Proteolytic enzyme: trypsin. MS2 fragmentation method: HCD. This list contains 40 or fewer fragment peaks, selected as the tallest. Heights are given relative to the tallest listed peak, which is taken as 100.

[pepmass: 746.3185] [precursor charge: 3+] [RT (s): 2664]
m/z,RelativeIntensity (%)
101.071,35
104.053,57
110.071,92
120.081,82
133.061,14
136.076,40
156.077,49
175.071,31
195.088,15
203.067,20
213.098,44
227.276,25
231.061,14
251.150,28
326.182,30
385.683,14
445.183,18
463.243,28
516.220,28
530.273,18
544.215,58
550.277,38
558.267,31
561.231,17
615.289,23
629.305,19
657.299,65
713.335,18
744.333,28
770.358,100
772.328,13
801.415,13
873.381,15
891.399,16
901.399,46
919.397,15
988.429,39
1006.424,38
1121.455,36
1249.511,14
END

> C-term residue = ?
Histidine, i.e. H.

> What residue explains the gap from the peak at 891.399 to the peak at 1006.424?
gap=115.025; residue=aspartate (D); residue mass=115.027

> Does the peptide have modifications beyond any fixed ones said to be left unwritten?
No, there is none to report.

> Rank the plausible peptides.
  DSFGHISFDDQSMGYSHLGH: confident, 99%

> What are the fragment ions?
101.071 is Imm-Q, 104.053 is Imm-M, 110.071 is Imm-H, 120.081 is Imm-F, 136.076 is Imm-Y, 156.077 is y1, 175.071 is a2, 195.088 is y2-H2O, 203.067 is b2, 213.098 is y2, 231.061 is internal-DD, 251.150 is internal-HI, 326.182 is y3, 385.683 is y7^2, 445.183 is internal-GYSH, 463.243 is y4, 516.220 is a5, 544.215 is b5, 550.277 is y5, 561.231 is b10^2, 629.305 is a6, 657.299 is b6, 713.335 is y6, 744.333 is b7, 770.358 is y7, 873.381 is b8-H2O, 891.399 is b8, 901.399 is y8, 988.429 is y9, 1006.424 is b9, 1121.455 is b10, 1249.511 is b11

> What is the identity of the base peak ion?
That's y7 at m/z 770.358, in other words the last 7 residues (GYSHLGH), charge 1+.

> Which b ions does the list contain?
b2, b5, b6, b7, b8, b9, b10 and b11.